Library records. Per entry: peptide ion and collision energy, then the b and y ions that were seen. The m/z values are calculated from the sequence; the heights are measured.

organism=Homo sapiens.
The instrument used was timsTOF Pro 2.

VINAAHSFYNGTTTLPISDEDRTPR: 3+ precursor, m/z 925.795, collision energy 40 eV
  265.164|54% (y4++)
  322.677|34% (y5++)
  327.203|41% (b3)
  387.199|100% (y6++)
  398.240|65% (b4)
  469.277|61% (b5)
  593.297|36% (y10++)
  606.336|63% (b6)
  693.368|56% (b7)
  886.942|53% (y16++)
  968.474|47% (y17++)
  1003.500|22% (b9)
  1042.008|54% (y18++)
  1085.524|27% (y19++)
  1088.533|11% (y9)
  1124.032|27% (b21++)
  1154.054|62% (y20++)
  1202.082|26% (b22++)
  1225.091|25% (y22++)
  1282.112|28% (y23++)

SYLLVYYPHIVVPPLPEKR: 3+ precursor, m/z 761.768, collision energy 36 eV
  251.103|89% (b2)
  364.187|20% (b3)
  477.271|20% (b4)
  576.339|43% (b5)
  691.419|10% (y12++)
  724.403|42% (b12++)
  836.499|31% (y7)
  854.483|56% (y14++)
  904.017|100% (y15++)
  935.567|82% (y8)
  960.559|11% (y16++)
  1034.636|22% (y9)
  1249.662|23% (b10)
  1284.779|10% (y11)
  1381.831|13% (y12)

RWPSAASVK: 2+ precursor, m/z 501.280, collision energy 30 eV
  333.213|48% (y3)
  343.188|46% (b2)
  598.310|43% (b5)
  659.372|96% (y7)
  669.347|100% (b6)
  756.379|86% (b7)
  845.452|20% (y8)
  855.447|68% (b8)

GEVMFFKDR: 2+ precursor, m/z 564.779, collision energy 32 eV
  286.140|32% (b3)
  290.146|25% (y2)
  417.180|23% (b4)
  418.241|55% (y3)
  564.249|25% (b5)
  565.309|100% (y4)
  712.378|97% (y5)
  843.418|25% (y6)
  942.487|24% (y7)

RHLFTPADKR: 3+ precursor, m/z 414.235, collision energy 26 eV
  277.664|29% (b4++)
  294.167|52% (b2)
  303.214|25% (y2)
  407.251|100% (b3)
  418.241|47% (y3)
  489.278|60% (y4)
  554.320|22% (b4)
  586.331|49% (y5)
  655.367|79% (b5)
  687.378|78% (y6)
  834.447|25% (y7)
  938.484|49% (b8)